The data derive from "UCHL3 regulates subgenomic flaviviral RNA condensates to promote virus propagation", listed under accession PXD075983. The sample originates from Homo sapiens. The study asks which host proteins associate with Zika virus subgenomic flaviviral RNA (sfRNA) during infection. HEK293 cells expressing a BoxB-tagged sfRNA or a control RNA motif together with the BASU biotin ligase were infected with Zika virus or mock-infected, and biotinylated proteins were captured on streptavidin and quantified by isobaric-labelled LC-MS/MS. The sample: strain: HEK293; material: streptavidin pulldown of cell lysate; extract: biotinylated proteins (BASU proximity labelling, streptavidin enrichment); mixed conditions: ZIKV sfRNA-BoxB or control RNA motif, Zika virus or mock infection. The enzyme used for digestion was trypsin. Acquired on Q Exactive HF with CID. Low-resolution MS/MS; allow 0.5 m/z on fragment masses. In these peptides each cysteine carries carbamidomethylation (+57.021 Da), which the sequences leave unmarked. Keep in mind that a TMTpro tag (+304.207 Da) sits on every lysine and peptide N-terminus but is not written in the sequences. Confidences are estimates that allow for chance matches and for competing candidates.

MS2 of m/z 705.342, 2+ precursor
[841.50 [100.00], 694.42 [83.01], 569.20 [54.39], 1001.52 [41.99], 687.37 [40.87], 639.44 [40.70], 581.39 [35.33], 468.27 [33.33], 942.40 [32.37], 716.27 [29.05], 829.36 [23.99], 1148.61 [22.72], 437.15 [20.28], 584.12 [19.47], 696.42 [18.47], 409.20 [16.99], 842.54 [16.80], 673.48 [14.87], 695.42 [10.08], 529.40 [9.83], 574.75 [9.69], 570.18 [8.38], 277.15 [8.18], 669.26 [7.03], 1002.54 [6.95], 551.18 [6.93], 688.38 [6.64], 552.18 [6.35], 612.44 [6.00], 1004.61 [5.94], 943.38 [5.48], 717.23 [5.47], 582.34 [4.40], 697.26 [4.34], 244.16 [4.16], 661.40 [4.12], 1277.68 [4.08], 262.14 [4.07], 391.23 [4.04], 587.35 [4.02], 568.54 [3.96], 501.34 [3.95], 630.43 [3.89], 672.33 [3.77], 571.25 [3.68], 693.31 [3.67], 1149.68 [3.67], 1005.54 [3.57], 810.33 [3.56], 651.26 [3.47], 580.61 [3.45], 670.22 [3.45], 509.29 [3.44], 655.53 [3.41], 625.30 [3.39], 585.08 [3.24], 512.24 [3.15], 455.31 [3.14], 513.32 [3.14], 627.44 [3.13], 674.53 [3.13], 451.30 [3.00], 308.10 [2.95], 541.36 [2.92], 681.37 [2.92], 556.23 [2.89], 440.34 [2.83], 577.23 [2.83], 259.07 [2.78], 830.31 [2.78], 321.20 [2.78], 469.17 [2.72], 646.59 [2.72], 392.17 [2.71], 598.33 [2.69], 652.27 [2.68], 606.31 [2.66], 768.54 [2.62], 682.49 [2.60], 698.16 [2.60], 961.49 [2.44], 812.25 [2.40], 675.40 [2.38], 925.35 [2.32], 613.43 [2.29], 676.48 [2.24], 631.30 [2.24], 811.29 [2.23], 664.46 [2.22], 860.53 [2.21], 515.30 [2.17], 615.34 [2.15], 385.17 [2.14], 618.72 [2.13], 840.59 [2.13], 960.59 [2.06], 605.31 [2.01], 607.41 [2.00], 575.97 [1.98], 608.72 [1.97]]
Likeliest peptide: YLLFCM(+15.99)EN [very strong]
Modified residues: oxidation on M6
Theoretical neutral mass: 1408.6692 Da
Share of listed intensity explained: 61%
Cleavages seen: 7 of 7
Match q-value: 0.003
Observed mass: 1408.669 Da
Specificity: one end was not made by the enzyme
Residues whose order the peaks leave open: none
Marked peaks:
| m/z | ion |
|---|---|
| 262.14 | y2 +EN |
| 409.20 | y3 +M(+15.99) |
| 569.20 | y4 +C |
| 716.27 | y5 +F |
| 829.36 | y6 +L |
| 942.40 | y7 +L |
| 468.27 | b1 +Y |
| 581.39 | b2 +L |
| 694.42 | b3 +L |
| 841.50 | b4 +F |
| 1001.52 | b5 +C |
| 1148.61 | b6 +M(+15.99) |
| 1277.68 | b7 +E |
| 244.16 | y2-H2O |
| 391.23 | y3-H2O |
| 551.18 | y4-H2O |
| 440.34 | a1 |
| 696.42 | p-H2O++ |
| 469.17 | b1 M+1 |
| 570.18 | y4 M+1 |
| 582.34 | b2 M+1 |
| 695.42 | b3 M+1 |
| 717.23 | y5 M+1 |
| 830.31 | y6 M+1 |
| 842.54 | b4 M+1 |
| 943.38 | y7 M+1 |
| 1002.54 | b5 M+1 |
| 1149.68 | b6 M+1 |